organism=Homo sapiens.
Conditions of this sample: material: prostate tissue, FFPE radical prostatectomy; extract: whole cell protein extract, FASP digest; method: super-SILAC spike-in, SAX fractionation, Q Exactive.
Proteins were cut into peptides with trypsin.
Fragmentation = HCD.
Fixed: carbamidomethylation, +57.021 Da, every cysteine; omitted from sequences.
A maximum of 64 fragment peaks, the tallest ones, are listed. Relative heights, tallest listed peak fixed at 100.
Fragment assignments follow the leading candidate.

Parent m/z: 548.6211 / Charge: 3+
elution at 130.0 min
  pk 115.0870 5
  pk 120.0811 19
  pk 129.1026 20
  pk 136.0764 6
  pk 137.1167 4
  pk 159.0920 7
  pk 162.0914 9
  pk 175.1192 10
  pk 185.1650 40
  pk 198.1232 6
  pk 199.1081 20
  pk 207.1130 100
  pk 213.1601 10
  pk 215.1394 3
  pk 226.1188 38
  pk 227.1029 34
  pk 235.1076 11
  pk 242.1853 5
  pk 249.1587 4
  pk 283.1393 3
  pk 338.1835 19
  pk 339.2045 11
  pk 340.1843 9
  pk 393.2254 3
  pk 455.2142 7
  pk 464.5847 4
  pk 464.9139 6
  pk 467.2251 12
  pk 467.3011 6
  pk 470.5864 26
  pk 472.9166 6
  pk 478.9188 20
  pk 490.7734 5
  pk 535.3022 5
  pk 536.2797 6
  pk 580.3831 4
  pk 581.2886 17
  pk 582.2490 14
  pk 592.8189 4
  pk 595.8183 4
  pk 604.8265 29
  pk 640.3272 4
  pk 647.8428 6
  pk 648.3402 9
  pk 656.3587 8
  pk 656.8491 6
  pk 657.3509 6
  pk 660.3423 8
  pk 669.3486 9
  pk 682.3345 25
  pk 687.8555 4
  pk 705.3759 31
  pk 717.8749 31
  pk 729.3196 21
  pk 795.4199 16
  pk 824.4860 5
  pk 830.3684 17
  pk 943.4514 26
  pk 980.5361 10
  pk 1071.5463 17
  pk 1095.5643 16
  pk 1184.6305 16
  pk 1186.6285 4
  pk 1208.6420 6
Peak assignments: 120.08 = Imm-F | 136.08 = Imm-Y | 175.12 = y1 | 198.12 = int. PQ-CO | 207.11 = a2 | 215.14 = int. LT | 226.12 = int. PQ | 235.11 = b2 | 242.19 = int. LK | 338.18 = y2 | 339.20 = int. PQL | 467.23 = y3 | 467.30 = int. PQLK | 470.59 = y11+++ | 536.28 = y8++ | 580.38 = int. PQLKL | 582.25 = y4 | 592.82 = y9++ | 647.84 = y10-H2O++ | 648.34 = y10-NH3++ | 656.85 = y10++ | 657.35 = y10++ 13C | 705.38 = y11++ | 729.32 = y5 | 830.37 = y6 | 943.45 = y7 | 1071.55 = y8 | 1184.63 = y9
Proposed peptides:
* SFPQLKLTFDEYR 0.99
Calculated monoisotopic mass: 1642.8355 Da
Precursor error: +3.6 ppm
Share of listed intensity explained: 52%
Backbone bonds with an ion: 11 of 12
From protein: Annexin A3 (ANXA3, P12429)
Taxon: Homo sapiens
Order not fixed by the main ion series: S1-F2